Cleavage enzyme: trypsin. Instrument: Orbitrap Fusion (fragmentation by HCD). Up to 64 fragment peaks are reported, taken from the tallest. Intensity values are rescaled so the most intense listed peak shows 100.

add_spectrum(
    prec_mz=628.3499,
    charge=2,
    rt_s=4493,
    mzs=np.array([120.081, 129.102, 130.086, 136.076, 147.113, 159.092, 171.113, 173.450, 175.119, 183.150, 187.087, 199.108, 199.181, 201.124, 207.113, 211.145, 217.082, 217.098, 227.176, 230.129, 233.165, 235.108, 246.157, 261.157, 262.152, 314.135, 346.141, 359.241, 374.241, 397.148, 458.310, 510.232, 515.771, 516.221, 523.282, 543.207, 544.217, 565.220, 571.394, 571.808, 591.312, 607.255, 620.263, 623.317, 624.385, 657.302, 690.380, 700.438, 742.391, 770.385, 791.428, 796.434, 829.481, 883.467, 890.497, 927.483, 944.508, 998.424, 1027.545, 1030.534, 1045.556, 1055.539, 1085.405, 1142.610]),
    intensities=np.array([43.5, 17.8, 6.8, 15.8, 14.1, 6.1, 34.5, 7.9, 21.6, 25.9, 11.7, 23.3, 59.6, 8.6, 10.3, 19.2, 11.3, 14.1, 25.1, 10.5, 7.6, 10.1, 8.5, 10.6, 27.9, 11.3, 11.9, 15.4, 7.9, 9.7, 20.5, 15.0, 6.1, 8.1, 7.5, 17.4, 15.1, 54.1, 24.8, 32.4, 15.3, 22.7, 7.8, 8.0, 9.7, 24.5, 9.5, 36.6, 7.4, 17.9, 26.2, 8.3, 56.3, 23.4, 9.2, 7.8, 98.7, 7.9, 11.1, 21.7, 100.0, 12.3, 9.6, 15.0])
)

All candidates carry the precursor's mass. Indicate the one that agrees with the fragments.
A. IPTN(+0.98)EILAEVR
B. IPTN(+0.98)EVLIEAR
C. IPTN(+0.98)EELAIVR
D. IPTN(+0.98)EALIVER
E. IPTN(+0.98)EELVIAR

It is E, IPTN(+0.98)EELVIAR.

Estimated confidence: 99%
What each peak is:
y(9)+ 1045.56
y(8)+ 944.51
y(7)+ 829.48
y(6)+ 700.44
y(10)++ 571.81
a(2)+ 183.15
y(5)+ 571.39
y(1)+ 175.12
y(4)+ 458.31
b(2)+ 211.15
y(3)+ 359.24
y(10)+ 1142.61
int PTN(+0.98) 314.14
y(9)-H2O+ 1027.55
y(2)+ 246.16
y(8)-NH3+ 927.48
y(9)++ 523.28